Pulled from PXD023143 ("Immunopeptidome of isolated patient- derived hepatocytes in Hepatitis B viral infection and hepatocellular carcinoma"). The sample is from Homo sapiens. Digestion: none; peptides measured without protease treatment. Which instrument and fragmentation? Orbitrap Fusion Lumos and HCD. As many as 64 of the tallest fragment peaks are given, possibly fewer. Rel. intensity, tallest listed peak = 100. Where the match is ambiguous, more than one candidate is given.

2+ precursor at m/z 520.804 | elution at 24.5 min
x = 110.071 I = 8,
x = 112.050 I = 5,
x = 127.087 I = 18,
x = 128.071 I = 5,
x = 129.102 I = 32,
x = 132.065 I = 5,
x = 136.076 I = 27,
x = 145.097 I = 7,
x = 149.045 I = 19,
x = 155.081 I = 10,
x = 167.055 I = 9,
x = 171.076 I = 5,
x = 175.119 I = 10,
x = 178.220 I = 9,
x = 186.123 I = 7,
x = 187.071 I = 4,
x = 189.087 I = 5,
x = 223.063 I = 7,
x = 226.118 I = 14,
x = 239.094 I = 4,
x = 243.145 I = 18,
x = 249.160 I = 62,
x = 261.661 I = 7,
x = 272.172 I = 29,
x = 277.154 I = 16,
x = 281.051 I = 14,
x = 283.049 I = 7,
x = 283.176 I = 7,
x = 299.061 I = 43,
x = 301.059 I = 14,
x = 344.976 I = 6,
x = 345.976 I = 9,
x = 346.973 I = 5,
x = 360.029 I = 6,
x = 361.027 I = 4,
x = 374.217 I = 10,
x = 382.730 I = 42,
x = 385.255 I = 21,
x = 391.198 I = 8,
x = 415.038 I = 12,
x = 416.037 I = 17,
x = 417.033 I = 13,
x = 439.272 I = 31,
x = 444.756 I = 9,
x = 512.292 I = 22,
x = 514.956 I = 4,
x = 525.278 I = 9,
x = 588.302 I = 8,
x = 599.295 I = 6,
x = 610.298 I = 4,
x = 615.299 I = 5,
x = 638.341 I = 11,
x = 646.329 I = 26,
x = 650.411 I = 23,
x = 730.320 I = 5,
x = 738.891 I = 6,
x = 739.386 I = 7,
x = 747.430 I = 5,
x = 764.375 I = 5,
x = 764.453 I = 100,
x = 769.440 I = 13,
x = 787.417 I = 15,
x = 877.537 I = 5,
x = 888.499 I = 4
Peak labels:
imm. H 110.071
imm. Y 136.076
y1 175.119
int(NK) 243.145
a2 249.160
y4++ 261.661
y2 272.172
b2 277.154
y6-NH3++ 374.217
y6++ 382.730
y3 385.255
b3 391.198
y7++ 439.272
precursor-NH3++ 512.292
b5-H2O 638.341
y5 650.411
y6-NH3 747.430
y6 764.453
b6 769.440
y7 877.537
Best hit: YINKHLPR 99%
Modified residues: none | Molecular formula: C48H77N15O11 | Calculated monoisotopic mass: 1039.5927 Da | Share of listed intensity explained: 52% | Backbone bonds with an ion: 7 of 7 | Protein match: Alpha-2-HS-glycoprotein (AHSG, P12763) | Organism: Bos taurus | Neutral mass: 1039.593 Da | Residues whose order the peaks leave open: none